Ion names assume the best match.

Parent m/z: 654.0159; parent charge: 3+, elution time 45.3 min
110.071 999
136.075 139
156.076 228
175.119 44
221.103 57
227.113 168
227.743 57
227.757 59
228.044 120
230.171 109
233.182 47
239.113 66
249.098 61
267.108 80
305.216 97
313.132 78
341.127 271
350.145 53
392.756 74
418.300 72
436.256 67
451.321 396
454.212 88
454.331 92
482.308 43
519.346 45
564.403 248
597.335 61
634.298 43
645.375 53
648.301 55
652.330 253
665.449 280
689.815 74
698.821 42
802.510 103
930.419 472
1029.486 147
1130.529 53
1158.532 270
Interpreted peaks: 110.071 Imm-H, 136.075 Imm-Y, 221.103 HT-H2O internal, 239.113 HT internal, 249.098 EH-H2O internal, 267.108 EH internal, 305.216 cleaved tag, 392.756 y4-H2O(2+), 436.256 b1, 451.321 y1, 564.403 y2, 648.301 b8(2+), 652.330 b3, 665.449 y3, 689.815 b9-H2O(2+), 698.821 b9(2+), 802.510 y4, 930.419 b5, 1029.486 b6, 1130.529 a7, 1158.532 b7
Potential peptides:
* [TMTpro]-MTN[Deamidated]YDVEHTIK[TMTpro] (prob. 0.98)
PTMs: a TMTpro tag on the N-terminus, deamidation on N3 and a TMTpro tag on K11 | Monoisotopic mass: 1959.0269 Da | Mass error: -0.5 ppm | Backbone bonds with an ion: 8 of 10 | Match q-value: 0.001 | Taxon: Homo sapiens | Order not fixed by the main ion series: T2-N3, Y4-D5

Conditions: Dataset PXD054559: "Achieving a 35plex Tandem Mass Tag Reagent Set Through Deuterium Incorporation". Sample source (organism): Homo sapiens. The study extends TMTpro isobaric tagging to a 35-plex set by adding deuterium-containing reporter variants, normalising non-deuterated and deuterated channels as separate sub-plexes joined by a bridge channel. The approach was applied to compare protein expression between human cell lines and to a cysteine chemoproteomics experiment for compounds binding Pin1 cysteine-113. Sample conditions: material: cells. The sample was digested using trypsin. Precursors were fragmented using HCD.